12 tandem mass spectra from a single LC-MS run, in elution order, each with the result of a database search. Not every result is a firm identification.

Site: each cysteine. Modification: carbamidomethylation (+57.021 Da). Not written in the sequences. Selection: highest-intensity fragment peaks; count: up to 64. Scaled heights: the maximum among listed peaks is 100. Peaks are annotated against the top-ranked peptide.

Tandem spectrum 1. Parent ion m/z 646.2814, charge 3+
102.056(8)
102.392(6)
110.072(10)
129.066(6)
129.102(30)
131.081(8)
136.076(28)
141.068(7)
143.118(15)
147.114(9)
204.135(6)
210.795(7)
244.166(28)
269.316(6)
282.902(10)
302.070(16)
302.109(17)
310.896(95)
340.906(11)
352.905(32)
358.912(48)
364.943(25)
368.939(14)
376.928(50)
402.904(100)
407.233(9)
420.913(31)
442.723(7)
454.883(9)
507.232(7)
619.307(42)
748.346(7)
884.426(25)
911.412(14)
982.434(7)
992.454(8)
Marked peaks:
y1 +K: 147.11
y2 +P: 244.17
y3 +Y: 407.23
y5 +PD: 619.31
y6 +E: 748.35
y7 +Y: 911.41
y8 +A: 982.43
y1-H2O: 129.10
imm. E: 102.06
imm. H: 110.07
imm. Y: 136.08
Peptide candidates:
1) N[+0.9840]GSDHKNNSAYEPDYPK - 0.65
2) NGSDHKN[+0.9840]NSAYEPDYPK - 0.15
3) NGSDHKNN[+0.9840]SAYEPDYPK - 0.10

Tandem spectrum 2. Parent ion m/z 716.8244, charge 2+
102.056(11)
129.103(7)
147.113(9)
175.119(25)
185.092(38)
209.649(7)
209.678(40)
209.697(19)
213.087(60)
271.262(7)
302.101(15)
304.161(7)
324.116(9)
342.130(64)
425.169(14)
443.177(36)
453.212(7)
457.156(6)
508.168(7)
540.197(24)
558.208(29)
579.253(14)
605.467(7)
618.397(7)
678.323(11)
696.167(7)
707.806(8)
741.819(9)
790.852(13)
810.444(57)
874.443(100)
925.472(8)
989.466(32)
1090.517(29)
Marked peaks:
y1 +R: 175.12
y2 +E: 304.16
y4 +QM[+15.9949]: 579.25
y5 +V: 678.32
y7 +PV: 874.44
y8 +D: 989.47
y9 +T: 1090.52
b2 +DP: 213.09
b3 +E: 342.13
b4 +T: 443.18
b5 +D: 558.21
y7-CH4SO: 810.44
y8-CH4SO: 925.47
b3-H2O: 324.12
b4-H2O: 425.17
b5-H2O: 540.20
a2: 185.09
precursor-NH3^2: 707.81
imm. E: 102.06
Peptide candidates:
1) DPETDPVVQM[+15.9949]ER selected as M+1 - 0.99

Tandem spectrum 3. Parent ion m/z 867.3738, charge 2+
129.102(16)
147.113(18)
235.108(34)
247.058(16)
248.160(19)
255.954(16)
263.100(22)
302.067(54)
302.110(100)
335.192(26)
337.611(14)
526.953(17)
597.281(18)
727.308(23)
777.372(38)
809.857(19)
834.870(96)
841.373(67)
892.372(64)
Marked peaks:
y1 +K: 147.11
y2 +T: 248.16
y3 +S: 335.19
y5 +FD: 597.28
y7 +PM[+15.9949]: 841.37
b2 +DF: 263.10
b7: 892.37
y1-H2O: 129.10
y6-NH3: 727.31
y7-CH4SO: 777.37
a2: 235.11
precursor-CH4SO^2: 834.87
Peptide candidates:
1) DFQEDKEPM[+15.9949]FDSTK selected as M+1 - 0.90

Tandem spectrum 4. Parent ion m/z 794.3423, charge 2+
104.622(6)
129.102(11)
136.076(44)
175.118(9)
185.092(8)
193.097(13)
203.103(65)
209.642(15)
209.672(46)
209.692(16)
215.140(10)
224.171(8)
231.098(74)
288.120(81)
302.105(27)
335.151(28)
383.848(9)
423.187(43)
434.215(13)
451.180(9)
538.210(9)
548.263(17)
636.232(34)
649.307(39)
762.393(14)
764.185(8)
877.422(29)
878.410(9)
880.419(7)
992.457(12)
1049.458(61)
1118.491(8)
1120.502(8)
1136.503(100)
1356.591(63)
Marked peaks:
y1 +R: 175.12
y2 +C: 335.15
y3 +V: 434.22
y4 +N: 548.26
y5 +T: 649.31
y6 +L: 762.39
y7 +D: 877.42
y8 +D: 992.46
y9 +G: 1049.46
y10 +S: 1136.50
y12 +GY: 1356.59
b2 +TE: 231.10
b3 +G: 288.12
b4 +Y: 451.18
b5 +S: 538.21
y10-H2O: 1118.49
a2: 203.10
a4: 423.19
internal LT: 215.14
imm. Y: 136.08
Peptide candidates:
1) TEGYSGDDLTNVCR selected as M+1 - 0.99

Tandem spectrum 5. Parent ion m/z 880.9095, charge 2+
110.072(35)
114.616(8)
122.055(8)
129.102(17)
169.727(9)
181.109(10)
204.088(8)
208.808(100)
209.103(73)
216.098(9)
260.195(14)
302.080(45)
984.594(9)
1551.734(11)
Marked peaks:
y2 +LK: 260.20
y13: 1551.73
b2 +HA: 209.10
y1-H2O: 129.10
a2: 181.11
imm. H: 110.07
Peptide candidates:
1) HAFDNLCNADLNDLK selected as M+1 - 0.60

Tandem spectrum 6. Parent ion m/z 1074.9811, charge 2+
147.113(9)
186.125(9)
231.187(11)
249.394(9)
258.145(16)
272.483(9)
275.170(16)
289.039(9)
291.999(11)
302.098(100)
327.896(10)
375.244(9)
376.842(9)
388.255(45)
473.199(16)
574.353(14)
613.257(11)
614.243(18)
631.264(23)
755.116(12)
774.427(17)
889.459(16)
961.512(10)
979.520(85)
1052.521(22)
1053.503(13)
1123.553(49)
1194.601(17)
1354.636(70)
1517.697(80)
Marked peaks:
y1 +K: 147.11
y2 +Q: 275.17
y3 +L: 388.26
y5 +SV: 574.35
y7 +EA: 774.43
y8 +D: 889.46
y9 +Y: 1052.52
y10 +A: 1123.55
y11 +A: 1194.60
y12 +C: 1354.64
y13 +Y: 1517.70
b7: 631.26
y2-NH3: 258.15
b7-H2O: 613.26
b7-NH3: 614.24
Peptide candidates:
1) SAN[+0.9840]GSNVYCAAYDEASVLQK selected as M+1 - 0.85
2) SANGSN[+0.9840]VYCAAYDEASVLQK selected as M+1 - 0.05

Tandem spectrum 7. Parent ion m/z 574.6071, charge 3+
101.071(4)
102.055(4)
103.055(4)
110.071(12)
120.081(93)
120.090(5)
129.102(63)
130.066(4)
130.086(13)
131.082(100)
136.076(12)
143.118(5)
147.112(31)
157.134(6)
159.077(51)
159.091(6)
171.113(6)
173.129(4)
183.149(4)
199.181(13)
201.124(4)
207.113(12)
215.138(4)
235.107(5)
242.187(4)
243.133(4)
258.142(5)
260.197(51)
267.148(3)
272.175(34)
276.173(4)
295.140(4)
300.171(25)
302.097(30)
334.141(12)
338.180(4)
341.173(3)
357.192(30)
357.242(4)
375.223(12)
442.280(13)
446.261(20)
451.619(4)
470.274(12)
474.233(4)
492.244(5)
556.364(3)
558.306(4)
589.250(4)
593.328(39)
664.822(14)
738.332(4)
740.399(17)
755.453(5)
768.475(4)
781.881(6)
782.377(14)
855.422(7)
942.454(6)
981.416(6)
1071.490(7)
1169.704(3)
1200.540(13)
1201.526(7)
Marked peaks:
y1 +K: 147.11
y2 +L: 260.20
y3 +D: 375.22
y4 +A: 446.26
y5 +F: 593.33
y6 +F: 740.40
y7 +D: 855.42
y8 +S: 942.45
y9 +E: 1071.49
y10 +E: 1200.54
y11^2 +K: 664.82
y13^2 +SF: 781.88
b2 +SA: 159.08
b9: 981.42
y1-H2O: 129.10
y1-NH3: 130.09
y2-H2O: 242.19
a2: 131.08
internal SF-CO: 207.11
internal SF: 235.11
internal KE: 258.14
internal FK: 276.17
internal FAD: 334.14
internal SFKE: 492.24
imm. E: 102.06
imm. F: 120.08
y13^2 iso1: 782.38
Peptide candidates:
1) SASFKEESDFFADLK selected as M+1 - 0.99

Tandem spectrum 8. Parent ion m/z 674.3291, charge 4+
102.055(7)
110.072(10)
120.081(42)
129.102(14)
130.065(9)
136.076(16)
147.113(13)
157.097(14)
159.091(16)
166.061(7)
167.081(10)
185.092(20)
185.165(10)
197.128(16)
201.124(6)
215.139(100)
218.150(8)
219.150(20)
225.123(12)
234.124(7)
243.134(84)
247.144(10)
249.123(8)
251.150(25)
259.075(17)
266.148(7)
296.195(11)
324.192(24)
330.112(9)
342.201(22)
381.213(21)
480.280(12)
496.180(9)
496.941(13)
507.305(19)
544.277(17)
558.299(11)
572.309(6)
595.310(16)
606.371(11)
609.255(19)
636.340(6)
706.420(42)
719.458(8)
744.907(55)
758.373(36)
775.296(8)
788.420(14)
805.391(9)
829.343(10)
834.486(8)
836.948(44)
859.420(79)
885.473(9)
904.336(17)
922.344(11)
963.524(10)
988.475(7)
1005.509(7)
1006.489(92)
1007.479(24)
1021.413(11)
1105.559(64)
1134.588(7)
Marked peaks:
y1 +K: 147.11
y4 +GFR: 507.31
y5 +V: 606.37
y6 +I: 719.46
y7 +D: 834.49
y8 +E: 963.52
y13^2: 744.91
y13^3: 496.94
y14^2 +S: 788.42
y15^2 +P: 836.95
y15^3: 558.30
b8: 922.34
b9 +V: 1021.41
y1-H2O: 129.10
b2-H2O: 259.08
b3-H2O: 330.11
b7-H2O: 775.30
b8-H2O: 904.34
a1: 102.06
internal VEI-H2O: 324.19
internal VEI: 342.20
internal VPSP: 381.21
imm. F: 120.08
Peptide candidates:
1) EM[+15.9949]ASDKDEVPSPSVEIEDIVGFRK selected as M+1 - 0.90

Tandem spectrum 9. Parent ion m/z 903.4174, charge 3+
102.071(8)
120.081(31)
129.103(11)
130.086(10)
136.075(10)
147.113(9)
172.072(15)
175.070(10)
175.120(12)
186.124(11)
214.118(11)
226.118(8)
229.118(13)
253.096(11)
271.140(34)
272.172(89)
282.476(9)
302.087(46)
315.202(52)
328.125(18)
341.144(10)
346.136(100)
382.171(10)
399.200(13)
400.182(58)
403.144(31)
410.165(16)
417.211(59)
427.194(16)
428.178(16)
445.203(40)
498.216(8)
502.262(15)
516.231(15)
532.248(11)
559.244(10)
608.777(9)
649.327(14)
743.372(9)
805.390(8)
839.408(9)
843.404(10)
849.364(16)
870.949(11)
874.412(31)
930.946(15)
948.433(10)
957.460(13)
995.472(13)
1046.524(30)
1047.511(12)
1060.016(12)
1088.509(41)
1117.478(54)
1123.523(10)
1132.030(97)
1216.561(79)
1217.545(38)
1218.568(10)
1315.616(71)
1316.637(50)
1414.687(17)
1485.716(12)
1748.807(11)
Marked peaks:
y1 +R: 175.12
y2 +P: 272.17
y4 +TE: 502.26
y5 +F: 649.33
y7 +GH: 843.40
y8 +N: 957.46
y9 +C: 1117.48
y9^2: 559.24
y10 +V: 1216.56
y10^2: 608.78
y11 +V: 1315.62
y12 +V: 1414.69
y13 +A: 1485.72
y13^2: 743.37
y15^2 +FD: 874.41
y16^2 +I: 930.95
y17^2 +E: 995.47
y18^2 +E: 1060.02
y19^2 +G: 1088.51
y20^2 +S: 1132.03
b2 +SS: 175.07
b4 +NG: 346.14
b5 +V: 445.20
y20-NH3^2: 1123.52
b4-H2O: 328.13
b5-H2O: 427.19
b5-NH3: 428.18
a5: 417.21
internal NG: 172.07
internal NGV: 271.14
internal SGEE: 403.14
imm. F: 120.08
Peptide candidates:
1) SSNGVSGEEIFDAVVVCNGHFTEPR selected as M+1 - 0.99

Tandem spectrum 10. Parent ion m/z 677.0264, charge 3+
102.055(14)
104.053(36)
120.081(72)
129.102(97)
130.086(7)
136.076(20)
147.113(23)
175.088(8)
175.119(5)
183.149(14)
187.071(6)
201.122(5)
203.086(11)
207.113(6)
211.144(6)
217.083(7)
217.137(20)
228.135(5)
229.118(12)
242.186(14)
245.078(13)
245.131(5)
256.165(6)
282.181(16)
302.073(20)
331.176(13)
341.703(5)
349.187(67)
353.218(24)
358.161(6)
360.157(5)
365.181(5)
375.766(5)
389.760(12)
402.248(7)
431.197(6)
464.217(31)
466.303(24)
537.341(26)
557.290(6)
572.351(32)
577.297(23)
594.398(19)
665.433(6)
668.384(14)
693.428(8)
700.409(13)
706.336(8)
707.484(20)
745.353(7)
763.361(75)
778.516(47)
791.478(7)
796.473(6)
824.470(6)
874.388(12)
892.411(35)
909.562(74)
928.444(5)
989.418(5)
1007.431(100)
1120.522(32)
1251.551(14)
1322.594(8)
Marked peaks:
y1 +K: 147.11
y2 +W[+15.9949]: 349.19
y3 +D: 464.22
y4 +L: 577.30
y5 +E: 706.34
y6 +G: 763.36
y7 +E: 892.41
y8 +D: 1007.43
y9 +I: 1120.52
y10 +M: 1251.55
y11 +A: 1322.59
b2 +IK: 242.19
b6: 594.40
b7 +L: 707.48
b8 +A: 778.52
b8^2: 389.76
b9 +M: 909.56
y1-H2O: 129.10
y1-NH3: 130.09
y2-H2O: 331.18
y6-H2O: 745.35
y7-H2O: 874.39
y8-H2O: 989.42
internal AM-CO: 175.09
internal PL-CO: 183.15
internal EG: 187.07
internal ID-CO: 201.12
internal AM: 203.09
internal PL: 211.14
internal DE-CO: 217.08
internal MI-CO: 217.14
internal ID: 229.12
internal DE: 245.08
internal MI: 245.13
internal LAA: 256.17
internal PLA: 282.18
internal PLAA: 353.22
internal IDE: 358.16
internal MID: 360.16
internal AMID: 431.20
internal PLAAL: 466.30
internal PLAALA: 537.34
imm. E: 102.06
imm. M: 104.05
Peptide candidates:
1) IKPLAALAMIDEGELDW[+15.9949]K - 0.90

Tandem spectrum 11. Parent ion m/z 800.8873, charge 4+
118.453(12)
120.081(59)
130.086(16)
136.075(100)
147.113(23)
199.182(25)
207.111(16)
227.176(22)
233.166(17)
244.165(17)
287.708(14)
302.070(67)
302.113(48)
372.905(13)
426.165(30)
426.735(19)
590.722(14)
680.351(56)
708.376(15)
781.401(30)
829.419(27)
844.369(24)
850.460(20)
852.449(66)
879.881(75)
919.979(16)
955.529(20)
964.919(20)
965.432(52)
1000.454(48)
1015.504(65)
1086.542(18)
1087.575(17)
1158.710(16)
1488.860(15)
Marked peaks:
y1 +K: 147.11
y6: 680.35
y7 +T: 781.40
y8 +A: 852.45
y8^2: 426.74
y9 +Y: 1015.50
y10 +A: 1086.54
b15^2: 844.37
b16^2 +A: 879.88
b18^2 +IG: 964.92
b19^2 +A: 1000.45
y1-NH3: 130.09
imm. F: 120.08
imm. Y: 136.08
Peptide candidates:
1) VFGCHSSSVHEEAM[+15.9949]LAIGALAYATGTEFVK selected as M+2 - 0.90

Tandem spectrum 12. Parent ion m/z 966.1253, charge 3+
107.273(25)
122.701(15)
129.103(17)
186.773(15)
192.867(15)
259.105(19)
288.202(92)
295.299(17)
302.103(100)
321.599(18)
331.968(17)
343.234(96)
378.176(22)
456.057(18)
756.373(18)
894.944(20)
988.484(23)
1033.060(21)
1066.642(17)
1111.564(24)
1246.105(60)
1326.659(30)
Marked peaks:
y3 +PVK: 343.23
y10: 1111.56
y12 +SQ: 1326.66
y16^2: 894.94
b3 +GSN: 259.11
y1-H2O: 129.10
internal GDE: 302.10
Peptide candidates:
1) GSNFGDETLSVESFVSQLHCAATDPVK selected as M+1 - 0.60

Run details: The sample originates from Arabidopsis thaliana. Proteolysis: trypsin. Peptides were fragmented with HCD and the spectra were recorded on Q Exactive HF.